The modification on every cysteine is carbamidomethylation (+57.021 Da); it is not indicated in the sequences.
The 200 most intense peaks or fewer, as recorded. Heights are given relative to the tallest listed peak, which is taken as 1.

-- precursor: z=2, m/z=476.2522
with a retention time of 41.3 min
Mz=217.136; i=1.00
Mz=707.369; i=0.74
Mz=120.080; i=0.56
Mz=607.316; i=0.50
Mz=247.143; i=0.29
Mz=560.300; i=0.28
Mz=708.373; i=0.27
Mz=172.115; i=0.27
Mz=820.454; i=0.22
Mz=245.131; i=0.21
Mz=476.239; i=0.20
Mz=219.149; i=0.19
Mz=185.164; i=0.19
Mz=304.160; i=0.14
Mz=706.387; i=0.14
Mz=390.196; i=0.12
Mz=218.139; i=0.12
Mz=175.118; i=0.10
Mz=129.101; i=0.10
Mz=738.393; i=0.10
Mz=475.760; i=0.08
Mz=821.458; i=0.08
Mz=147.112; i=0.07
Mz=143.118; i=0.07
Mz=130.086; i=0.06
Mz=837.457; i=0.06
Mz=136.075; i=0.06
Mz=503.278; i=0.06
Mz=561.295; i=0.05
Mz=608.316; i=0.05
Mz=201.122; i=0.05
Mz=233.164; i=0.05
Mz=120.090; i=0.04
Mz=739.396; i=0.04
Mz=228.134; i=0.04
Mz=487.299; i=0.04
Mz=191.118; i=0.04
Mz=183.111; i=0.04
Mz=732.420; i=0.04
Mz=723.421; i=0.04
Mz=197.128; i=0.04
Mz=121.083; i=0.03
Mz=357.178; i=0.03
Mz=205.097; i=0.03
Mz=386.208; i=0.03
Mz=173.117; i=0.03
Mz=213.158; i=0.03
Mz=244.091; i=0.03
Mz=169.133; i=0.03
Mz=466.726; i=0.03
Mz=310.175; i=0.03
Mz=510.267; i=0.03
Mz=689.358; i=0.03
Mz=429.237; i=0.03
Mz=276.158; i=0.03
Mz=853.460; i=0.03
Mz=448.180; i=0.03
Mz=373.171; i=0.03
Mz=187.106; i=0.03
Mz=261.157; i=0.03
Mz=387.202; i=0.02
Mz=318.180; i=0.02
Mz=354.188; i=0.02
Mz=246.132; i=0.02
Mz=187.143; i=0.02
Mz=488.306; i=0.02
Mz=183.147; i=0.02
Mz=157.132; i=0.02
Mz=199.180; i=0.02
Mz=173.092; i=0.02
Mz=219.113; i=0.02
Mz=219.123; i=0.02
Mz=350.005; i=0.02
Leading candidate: MLFGLNEK
How sure: 99%
Other candidates: nothing close
Chemical formula: C43H70N10O12S
Theoretical neutral mass: 950.4895 Da
Mass error: +0.3 ppm
Bond coverage: 7 of 7
Taxon: Caenorhabditis elegans
Order taken from the database: none
Peak annotations:
F immonium 120.080
F immonium isotope 121.083
y1-H2O+ 129.101
y1-NH3+ 130.086
y1+ 147.112
internal FG 205.097
a2+ 217.136
a2+ isotope 218.139
internal LN 228.134
internal LF-CO 233.164
internal NE 244.091
b2+ 245.131
b2+ isotope 246.132
internal LF 261.157
y2+ 276.158
internal LFG 318.180
y6++ 354.188
internal LNE 357.178
y3-NH3+ 373.171
y3+ 390.196
y4+ 503.278
y5+ 560.300
y6-H2O+ 689.358
y6+ 707.369
y6+ isotope 708.373
y7+ 820.454
y7+ isotope 821.458

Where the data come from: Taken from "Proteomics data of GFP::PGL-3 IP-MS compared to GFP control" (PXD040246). In terms of species, the sample is from Caenorhabditis elegans. Sample conditions: material: embryos; treatment: heat stress (26 °C); extract: GFP-Trap immunoprecipitation. Proteins were cut into peptides with trypsin. These are HCD spectra acquired on Orbitrap Exploris 480.